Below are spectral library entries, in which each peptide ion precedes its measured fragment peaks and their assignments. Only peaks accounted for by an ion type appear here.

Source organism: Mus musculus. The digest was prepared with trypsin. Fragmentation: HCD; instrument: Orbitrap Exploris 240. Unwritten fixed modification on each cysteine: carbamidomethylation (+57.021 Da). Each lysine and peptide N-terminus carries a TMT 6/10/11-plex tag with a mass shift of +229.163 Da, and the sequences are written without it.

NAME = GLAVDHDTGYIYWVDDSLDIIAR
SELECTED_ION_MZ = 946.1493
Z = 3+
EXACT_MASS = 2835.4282
Product m/z	rel_int	assignment
110.071	56	Imm-H
136.076	12	Imm-Y
159.092	8	Imm-W
175.119	12	y1
230.170	8	whole tag
253.093	6	int. DH
359.240	5	y3
400.276	5	b2
411.737	17	b6 2+
460.245	4	b7-H2O 2+
469.250	62	b7 2+
471.313	10	b3
472.324	26	y4
510.769	15	b8-H2O 2+
519.774	25	b8 2+
539.280	40	b9-H2O 2+
548.285	100	b9 2+
570.381	12	b4
587.351	5	y5
620.811	7	b10-H2O 2+
629.816	43	b10 2+
677.347	5	b11-H2O 2+
685.407	51	b5
686.358	14	b11 2+
767.891	6	b12 2+
787.467	28	y7
822.467	8	b6
902.493	22	y8
937.493	8	b7
1017.520	31	y9
1116.589	29	y10
1258.628	6	b10
1302.668	30	y11
1465.732	30	y12
1578.815	8	y13
//
How sure: 0.99

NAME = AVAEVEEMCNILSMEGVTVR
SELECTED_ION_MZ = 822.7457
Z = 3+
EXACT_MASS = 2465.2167
Product m/z	rel_int	assignment
133.043	28	Imm-C(cam)
173.128	6	int. LS-CO
175.118	28	y1
183.112	4	int. LS-H2O
200.139	10	int. NI-CO
201.069	4	int. SM-H2O
201.123	8	int. LS
219.079	4	int. SM
228.134	4	int. NI
229.118	7	int. EV
230.170	7	whole tag
241.081	8	int. EE-H2O
257.160	4	y2-NH3
259.092	15	int. EE
261.090	4	int. EM
274.187	7	y2
275.080	25	int. CN
292.078	5	int. MC
301.207	10	b1
358.160	4	int. EVE
358.208	5	y3-NH3
375.234	22	y3
388.164	6	int. CNI
400.275	15	b2
406.120	6	int. MCN
471.312	19	b3
474.302	5	y4
531.324	37	y5
572.359	5	a4
600.354	90	b4
660.366	20	y6
671.428	6	a5
699.422	75	b5
791.406	23	y7
800.470	5	a6
828.464	73	b6
860.427	4	y8-H2O
878.438	68	y8
929.513	9	a7
939.498	6	b7-H2O
957.507	100	b7
973.512	5	y9-H2O
991.522	79	y9
1070.536	4	b8-H2O
1088.547	28	b8
1104.605	11	y10
1218.650	10	y11
1219.652	11	y11 isotope
1248.579	5	b9
1249.582	6	b9 isotope
1362.623	10	b10
1378.678	7	y12
1379.682	8	y12 isotope
//
How sure: 0.99

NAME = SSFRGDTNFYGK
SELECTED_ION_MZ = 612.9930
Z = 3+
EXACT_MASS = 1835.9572
Product m/z	rel_int	assignment
120.081	51	Imm-F
136.076	44	Imm-Y
216.098	6	int. TN
230.170	74	whole tag
289.207	6	a1
317.202	7	b1
354.205	8	b4 2+
376.276	22	y1
404.237	37	b2
433.297	100	y2
440.230	86	b6 2+
490.755	7	b7 2+
539.261	7	b8-NH3 2+
547.775	28	b8 2+
551.303	14	b3
596.360	77	y3
606.990	7	precursor-H2O 3+
607.314	44	precursor-NH3 3+
621.309	9	b9 2+
690.377	16	b4-NH3
743.429	27	y4
747.399	8	b5-NH3
857.470	13	y5
862.425	32	b6-NH3
879.452	14	b6
958.520	31	y6
963.476	9	b7-NH3
1077.517	16	b8-NH3
1094.544	9	b8
1130.565	10	y8
//
How sure: 0.99

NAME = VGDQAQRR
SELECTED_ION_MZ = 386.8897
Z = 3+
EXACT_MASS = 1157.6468
Product m/z	rel_int	assignment
112.087	29	Imm-R-NH3
157.108	6	y1-H2O
158.092	13	y1-NH3
166.113	5	y2 2+
175.119	91	y1
230.169	25	whole tag
301.243	5	a1
314.193	10	y2-NH3
321.177	19	y5-NH3 2+
329.239	17	b1
329.691	100	y5 2+
415.715	19	y7 2+
442.252	35	y3-NH3
459.277	5	y3
484.261	5	b7-NH3 2+
501.291	94	b3
513.289	25	y4-NH3
629.347	22	b4
641.348	9	y5-NH3
813.397	22	y7-NH3
//
How sure: 0.99

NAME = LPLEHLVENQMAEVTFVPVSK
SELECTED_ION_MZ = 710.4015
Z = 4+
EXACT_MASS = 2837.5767
Product m/z	rel_int	assignment
110.071	11	Imm-H
120.080	100	Imm-F
169.133	31	int. VP-CO
197.128	11	int. VP
230.170	30	whole tag
260.106	22	int. QM
330.217	14	y4 2+
343.254	9	b1
376.275	34	y1
410.249	12	b5 2+
463.307	43	y2
466.792	9	b6 2+
516.325	14	b7 2+
545.354	41	y3-NH3
562.375	13	y3
580.846	14	b8 2+
637.868	14	b9 2+
659.427	92	y4
682.432	9	b4
701.896	55	b10 2+
767.417	27	b11 2+
802.935	20	b12 2+
867.457	24	b13 2+
1160.686	19	b8
//
How sure: 0.99